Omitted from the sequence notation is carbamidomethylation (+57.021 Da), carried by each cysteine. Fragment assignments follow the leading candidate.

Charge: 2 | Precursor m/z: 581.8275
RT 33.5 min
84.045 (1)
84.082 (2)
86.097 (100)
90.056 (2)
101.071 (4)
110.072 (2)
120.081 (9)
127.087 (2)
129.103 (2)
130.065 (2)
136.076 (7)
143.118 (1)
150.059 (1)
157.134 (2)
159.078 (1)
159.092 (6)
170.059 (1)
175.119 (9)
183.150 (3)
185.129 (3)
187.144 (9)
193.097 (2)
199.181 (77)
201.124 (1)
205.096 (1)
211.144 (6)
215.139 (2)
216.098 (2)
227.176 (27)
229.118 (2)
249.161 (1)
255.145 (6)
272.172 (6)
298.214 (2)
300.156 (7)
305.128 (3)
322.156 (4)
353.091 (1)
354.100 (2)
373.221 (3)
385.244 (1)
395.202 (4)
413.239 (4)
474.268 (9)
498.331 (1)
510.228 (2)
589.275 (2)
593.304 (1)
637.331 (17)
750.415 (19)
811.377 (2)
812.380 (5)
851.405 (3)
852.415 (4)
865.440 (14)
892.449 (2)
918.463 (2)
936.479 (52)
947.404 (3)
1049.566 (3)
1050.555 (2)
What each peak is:
86.097  L/I immonium
136.076  Y immonium
157.134  internal-IA-CO
175.119  y1
185.129  internal-IA
199.181  a2
201.124  internal-DL-CO
227.176  b2
229.118  internal-DL
255.145  y2-NH3
272.172  y2
298.214  b3
300.156  internal-IAD
373.221  y3
385.244  a4
413.239  b4
474.268  y4
637.331  y5
750.415  y6
865.440  y7
918.463  y8-H2O
936.479  y8
1049.566  y9
Potential peptides:
- LIADLYTTPR, probability 90%
- LLADLYTTPR, probability 10%
Leucine and isoleucine cannot be told apart here.
Modified residues: none | Elemental formula: C53H87N13O16 | Theoretical neutral mass: 1161.6394 Da | Precursor error: +0.9 ppm | Explained intensity: 78% | Protein's organism: Myxococcus xanthus | Observed mass: 1161.640 Da | Stretches of unproven order: none

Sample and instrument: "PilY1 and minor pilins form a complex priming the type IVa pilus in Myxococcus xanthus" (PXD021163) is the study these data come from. The sample is from Myxococcus xanthus DK 1622. Proteolysis: trypsin. Mass spectrometer used: Q Exactive.